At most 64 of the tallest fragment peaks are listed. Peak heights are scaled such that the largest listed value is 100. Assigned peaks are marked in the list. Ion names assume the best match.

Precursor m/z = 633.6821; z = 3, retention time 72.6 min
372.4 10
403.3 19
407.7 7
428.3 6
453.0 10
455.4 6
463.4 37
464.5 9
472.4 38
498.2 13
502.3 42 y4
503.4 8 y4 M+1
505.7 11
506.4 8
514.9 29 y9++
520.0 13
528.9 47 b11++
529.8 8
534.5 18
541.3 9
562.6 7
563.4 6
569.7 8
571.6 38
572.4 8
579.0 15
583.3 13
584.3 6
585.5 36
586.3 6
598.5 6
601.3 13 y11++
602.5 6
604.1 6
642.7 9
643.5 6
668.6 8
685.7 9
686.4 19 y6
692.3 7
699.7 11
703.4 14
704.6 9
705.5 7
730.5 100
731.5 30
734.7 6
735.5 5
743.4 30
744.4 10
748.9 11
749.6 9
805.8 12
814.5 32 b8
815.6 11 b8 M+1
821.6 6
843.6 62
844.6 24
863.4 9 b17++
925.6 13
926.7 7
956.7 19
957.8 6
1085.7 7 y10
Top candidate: LDAALQSDGGERLATLIR
Estimated confidence: toss-up
Precursor neutral mass: 1898.024 Da

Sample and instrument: The enzyme used for digestion was trypsin. Fragments were measured at unit resolution, so match them within 0.5 m/z.